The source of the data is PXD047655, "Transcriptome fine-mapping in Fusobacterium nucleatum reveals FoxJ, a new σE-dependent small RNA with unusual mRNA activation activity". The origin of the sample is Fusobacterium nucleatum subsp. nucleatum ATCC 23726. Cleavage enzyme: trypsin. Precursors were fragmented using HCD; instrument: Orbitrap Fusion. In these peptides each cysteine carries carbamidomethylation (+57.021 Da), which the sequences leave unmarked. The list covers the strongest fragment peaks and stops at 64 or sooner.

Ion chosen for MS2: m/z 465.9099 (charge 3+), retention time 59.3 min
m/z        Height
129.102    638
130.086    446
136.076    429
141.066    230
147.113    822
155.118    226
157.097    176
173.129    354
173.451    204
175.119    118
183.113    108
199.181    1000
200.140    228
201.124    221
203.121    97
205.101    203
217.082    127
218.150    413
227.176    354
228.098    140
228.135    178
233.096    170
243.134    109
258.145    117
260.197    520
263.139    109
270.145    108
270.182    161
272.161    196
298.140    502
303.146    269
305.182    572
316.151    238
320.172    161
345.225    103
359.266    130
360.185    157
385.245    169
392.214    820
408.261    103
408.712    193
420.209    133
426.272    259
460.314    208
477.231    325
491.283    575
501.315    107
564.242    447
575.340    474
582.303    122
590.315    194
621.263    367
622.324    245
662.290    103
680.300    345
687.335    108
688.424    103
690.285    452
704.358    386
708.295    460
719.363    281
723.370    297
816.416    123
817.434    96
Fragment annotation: y1 +K 147.113 | y2 +I 260.197 | y3 +V 359.266 | y4 +T 460.314 | y5 +D 575.340 | y6 +L 688.424 | b2 +YR 320.172 | b4 +ED 564.242 | b5 +G 621.263 | b6 +S 708.295 | y1-H2O 129.102 | y1-NH3 130.086 | b2-NH3 303.146 | b6-H2O 690.285 | a6 680.300 | int GSL 258.145 | int SLD-H2O 298.140 | int SLD 316.151 | immonium Y 136.076
Peptide: YREDGSLDTVIK
Certainty: near certain
Molecular formula: C60H98N16O22; Calculated mass: 1394.7042 Da; Explained intensity: 40%; Cleavages seen: 9 of 11; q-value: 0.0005; Neutral mass: 1394.708 Da